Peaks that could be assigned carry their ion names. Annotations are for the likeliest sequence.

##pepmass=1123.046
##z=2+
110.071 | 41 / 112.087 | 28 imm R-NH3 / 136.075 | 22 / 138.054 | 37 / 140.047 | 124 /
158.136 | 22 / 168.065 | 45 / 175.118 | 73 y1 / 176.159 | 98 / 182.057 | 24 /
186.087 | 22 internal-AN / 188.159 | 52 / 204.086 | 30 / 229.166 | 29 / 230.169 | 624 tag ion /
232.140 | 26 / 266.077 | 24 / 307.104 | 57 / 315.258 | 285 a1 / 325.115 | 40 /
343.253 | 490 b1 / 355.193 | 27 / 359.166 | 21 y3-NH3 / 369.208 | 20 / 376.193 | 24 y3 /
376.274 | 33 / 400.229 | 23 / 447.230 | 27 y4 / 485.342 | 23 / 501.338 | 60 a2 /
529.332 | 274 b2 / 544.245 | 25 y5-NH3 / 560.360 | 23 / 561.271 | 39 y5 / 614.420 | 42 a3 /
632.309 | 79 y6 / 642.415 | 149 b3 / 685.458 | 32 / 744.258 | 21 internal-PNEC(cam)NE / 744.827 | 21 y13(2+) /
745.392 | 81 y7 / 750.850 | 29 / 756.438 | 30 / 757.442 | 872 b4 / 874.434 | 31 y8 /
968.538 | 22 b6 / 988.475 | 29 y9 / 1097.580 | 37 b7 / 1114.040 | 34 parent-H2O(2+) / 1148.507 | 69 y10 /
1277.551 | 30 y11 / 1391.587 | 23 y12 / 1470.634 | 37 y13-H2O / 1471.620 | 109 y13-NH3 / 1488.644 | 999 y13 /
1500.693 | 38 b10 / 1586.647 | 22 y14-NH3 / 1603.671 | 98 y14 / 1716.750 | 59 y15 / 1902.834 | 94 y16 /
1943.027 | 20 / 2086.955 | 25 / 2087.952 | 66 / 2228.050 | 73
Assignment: (tmt)-IWLDPNEC(cam)NEIANANSR
Estimated probability: 0.99
Mods: a TMT 6/10/11-plex tag on the N-terminus and carbamidomethylation on C8; Chemical formula: C92[13C]4H150N27[15N]O32S; Calculated monoisotopic mass: 2244.0796 Da; Bonds covered: 15 of 16; Source protein: Ribosomal protein L19 (NEMVEDRAFT_v1g248539, A7T1P0); Neutral mass: 2244.077 Da; Stretches of unproven order: N15-S16

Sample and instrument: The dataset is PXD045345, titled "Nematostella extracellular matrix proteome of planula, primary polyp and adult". The biological material was derived from Nematostella vectensis. Conditions of this sample: material: decellularized mesoglea (extracellular matrix). Cleaved with trypsin. Mass spectrometer: Q Exactive.